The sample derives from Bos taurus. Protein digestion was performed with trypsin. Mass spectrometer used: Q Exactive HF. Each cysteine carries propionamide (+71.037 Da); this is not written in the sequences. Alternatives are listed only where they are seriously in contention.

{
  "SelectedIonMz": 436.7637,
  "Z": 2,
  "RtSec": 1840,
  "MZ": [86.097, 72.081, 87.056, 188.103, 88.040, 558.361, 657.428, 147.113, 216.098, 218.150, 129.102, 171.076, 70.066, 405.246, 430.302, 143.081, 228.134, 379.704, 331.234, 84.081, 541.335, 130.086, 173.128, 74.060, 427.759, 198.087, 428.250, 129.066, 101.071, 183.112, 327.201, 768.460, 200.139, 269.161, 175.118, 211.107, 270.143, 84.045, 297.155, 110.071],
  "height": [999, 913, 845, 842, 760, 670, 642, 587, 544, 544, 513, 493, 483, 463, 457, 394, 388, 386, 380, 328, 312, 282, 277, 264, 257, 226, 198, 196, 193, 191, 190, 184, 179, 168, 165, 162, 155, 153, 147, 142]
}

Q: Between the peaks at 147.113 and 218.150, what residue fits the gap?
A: They sit 71.037 apart, and that matches alanine (A) (residue mass 71.037).

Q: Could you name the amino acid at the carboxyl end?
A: Lysine (K).

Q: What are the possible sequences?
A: NTVQVLAK
Confidence in the match: 99%
Other candidates: none found

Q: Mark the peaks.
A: 72.081 [imm(V)], 74.060 [imm(T)], 84.045 [imm(Q-NH3)], 84.081 [imm(K-NH3)], 86.097 [imm(L/I)], 87.056 [a1], 101.071 [imm(Q)], 129.102 [y1-H2O], 130.086 [y1-NH3], 147.113 [y1], 188.103 [a2], 198.087 [b2-H2O], 200.139 [y2-H2O], 216.098 [b2], 218.150 [y2], 228.134 [int(VQ)], 297.155 [b3-H2O], 327.201 [int(VQV)], 331.234 [y3], 427.759 [precursor-H2O^2], 428.250 [precursor-NH3^2], 430.302 [y4], 541.335 [y5-NH3], 558.361 [y5], 657.428 [y6]

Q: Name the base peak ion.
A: m/z 86.097 is assigned as imm(L/I), that is, the immonium ion of leucine or isoleucine.

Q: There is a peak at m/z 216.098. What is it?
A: m/z 216.098 is labelled b2, which refers to the first 2 residues (NT), charge 1+.